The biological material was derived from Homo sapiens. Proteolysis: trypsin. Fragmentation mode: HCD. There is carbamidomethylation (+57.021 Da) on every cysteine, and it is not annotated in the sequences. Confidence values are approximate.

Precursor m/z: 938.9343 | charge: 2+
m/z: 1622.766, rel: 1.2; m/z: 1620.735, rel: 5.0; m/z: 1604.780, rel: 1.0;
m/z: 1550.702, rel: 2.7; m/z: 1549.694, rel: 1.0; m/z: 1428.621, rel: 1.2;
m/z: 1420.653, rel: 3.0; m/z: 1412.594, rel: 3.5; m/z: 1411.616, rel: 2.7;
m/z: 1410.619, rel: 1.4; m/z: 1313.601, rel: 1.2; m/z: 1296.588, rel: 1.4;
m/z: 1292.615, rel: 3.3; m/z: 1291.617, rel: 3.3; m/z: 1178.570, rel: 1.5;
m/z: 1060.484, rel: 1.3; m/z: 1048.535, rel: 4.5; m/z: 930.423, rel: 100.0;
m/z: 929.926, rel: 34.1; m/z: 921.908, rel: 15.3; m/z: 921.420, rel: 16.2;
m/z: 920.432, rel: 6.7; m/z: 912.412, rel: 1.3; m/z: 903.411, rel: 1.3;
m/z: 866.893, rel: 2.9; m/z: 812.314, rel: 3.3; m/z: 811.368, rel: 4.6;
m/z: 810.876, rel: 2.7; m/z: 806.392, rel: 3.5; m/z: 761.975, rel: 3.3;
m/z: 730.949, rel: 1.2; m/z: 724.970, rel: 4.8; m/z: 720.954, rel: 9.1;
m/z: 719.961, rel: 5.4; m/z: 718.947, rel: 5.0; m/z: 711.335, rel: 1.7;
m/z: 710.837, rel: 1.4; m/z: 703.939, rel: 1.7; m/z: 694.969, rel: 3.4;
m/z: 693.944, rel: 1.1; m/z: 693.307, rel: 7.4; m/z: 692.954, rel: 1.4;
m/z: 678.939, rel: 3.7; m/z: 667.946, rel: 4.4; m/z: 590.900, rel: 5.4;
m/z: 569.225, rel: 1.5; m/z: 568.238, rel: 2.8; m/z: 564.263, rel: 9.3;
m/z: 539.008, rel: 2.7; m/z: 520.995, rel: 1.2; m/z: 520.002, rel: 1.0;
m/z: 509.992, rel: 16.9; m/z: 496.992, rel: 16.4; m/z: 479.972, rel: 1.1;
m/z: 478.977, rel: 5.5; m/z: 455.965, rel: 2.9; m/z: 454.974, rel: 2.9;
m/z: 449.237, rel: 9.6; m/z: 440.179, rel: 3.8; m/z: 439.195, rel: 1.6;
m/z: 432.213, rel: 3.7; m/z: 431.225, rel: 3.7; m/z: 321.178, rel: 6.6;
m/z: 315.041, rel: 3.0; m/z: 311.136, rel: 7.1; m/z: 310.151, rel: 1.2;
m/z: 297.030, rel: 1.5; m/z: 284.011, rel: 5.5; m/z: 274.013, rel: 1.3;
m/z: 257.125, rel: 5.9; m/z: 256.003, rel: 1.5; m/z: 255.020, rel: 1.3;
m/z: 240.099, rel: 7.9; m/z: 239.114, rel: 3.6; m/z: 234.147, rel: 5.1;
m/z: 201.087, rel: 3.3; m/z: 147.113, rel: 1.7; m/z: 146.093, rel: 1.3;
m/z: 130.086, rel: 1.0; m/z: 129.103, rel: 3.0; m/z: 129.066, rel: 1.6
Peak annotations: [(129.103, "y1-H2O"), (130.086, "y1-NH3"), (147.113, "y1"), (201.087, "internal AE"), (234.147, "y2"), (239.114, "b2-H2O"), (240.099, "b2-NH3"), (257.125, "b2"), (310.151, "b3-H2O"), (311.136, "b3-NH3"), (321.178, "y3"), (431.225, "y4-H2O"), (432.213, "y4-NH3"), (439.195, "b4-H2O"), (440.179, "b4-NH3"), (449.237, "y4"), (564.263, "y5"), (568.238, "b5-H2O"), (569.225, "b5-NH3"), (693.307, "y6"), (710.837, "y12^2"), (711.335, "y12^2 iso1"), (806.392, "y7"), (810.876, "y14^2"), (812.314, "b7-NH3"), (903.411, "y8-NH3"), (920.432, "y8"), (929.926, "p-H2O^2"), (930.423, "p-NH3^2"), (1048.535, "y9"), (1291.617, "y11"), (1292.615, "y11 iso1"), (1296.588, "b11-NH3"), (1313.601, "b11"), (1410.619, "b12-H2O"), (1411.616, "b12-NH3"), (1420.653, "y12"), (1428.621, "b12"), (1549.694, "y13"), (1620.735, "y14")]
Shortlist:
1. QQAEENEKNLEDQSSK 0.99
Modifications: none | Monoisotopic mass: 1875.8446 Da | Precursor mass error: +5.0 ppm | Explained intensity: 62% | Cleavages seen: 13 of 15 | Precursor neutral mass: 1875.854 Da